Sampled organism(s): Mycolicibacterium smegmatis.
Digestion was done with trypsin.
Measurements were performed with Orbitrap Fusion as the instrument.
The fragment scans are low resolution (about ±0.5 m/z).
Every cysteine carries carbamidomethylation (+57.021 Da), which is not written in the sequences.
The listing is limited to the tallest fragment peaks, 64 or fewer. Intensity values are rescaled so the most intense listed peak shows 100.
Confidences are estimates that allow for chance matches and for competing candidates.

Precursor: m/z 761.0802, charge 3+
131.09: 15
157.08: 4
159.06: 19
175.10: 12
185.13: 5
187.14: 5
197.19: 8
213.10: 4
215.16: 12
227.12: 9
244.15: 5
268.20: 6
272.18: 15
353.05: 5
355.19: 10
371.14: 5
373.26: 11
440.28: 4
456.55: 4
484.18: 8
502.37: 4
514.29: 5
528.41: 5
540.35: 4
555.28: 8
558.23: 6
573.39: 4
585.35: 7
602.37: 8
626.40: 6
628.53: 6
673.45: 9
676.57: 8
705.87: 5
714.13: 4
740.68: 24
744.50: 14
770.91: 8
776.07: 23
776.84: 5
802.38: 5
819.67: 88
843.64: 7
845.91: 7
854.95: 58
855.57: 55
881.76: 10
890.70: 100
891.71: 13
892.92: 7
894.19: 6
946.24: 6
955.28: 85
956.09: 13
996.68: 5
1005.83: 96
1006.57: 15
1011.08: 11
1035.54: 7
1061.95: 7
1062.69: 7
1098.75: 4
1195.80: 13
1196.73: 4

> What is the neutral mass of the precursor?
2280.219 Da, calculated as (m/z − 1.00728) × 3.

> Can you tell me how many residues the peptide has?
Its length is 24 residues.

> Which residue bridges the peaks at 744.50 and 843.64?
Difference 99.14, in line with valine (V) (residue mass 99.07).

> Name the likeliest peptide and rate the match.
SALTEAASAQRPSPAVAAALSGVR [99%]

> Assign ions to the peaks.
y1 at 175.10; y6 at 602.37; y7 at 673.45; y8 at 744.50; y9 at 843.64; y12 at 1098.75; y13 at 1195.80; y14++ at 676.57; y15++ at 740.68; y16++ at 776.07; y17++ at 819.67; y18++ at 854.95; y19++ at 890.70; y20++ at 955.28; y21++ at 1005.83; b2 at 159.06; b3 at 272.18; b4 at 373.26; b5 at 502.37; b6 at 573.39; b9 at 802.38; y5-NH3 at 514.29; y6-NH3 at 585.35; y19-H2O++ at 881.76; b4-H2O at 355.19; b5-H2O at 484.18; b6-H2O at 555.28; b7-H2O at 626.40; a2 at 131.09; a3 at 244.15; y13 M+1 at 1196.73

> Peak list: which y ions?
y1, y6, y7, y8, y9, y12, y13, y14, y15, y16, y17, y18, y19, y20 and y21.

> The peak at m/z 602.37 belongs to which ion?
That peak, m/z 602.37, is y6: the last 6 residues (ALSGVR), charge 1+.

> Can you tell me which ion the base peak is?
m/z 890.70 represents y19++, namely the last 19 residues (AASAQRPSPAVAAALSGVR), charge 2+.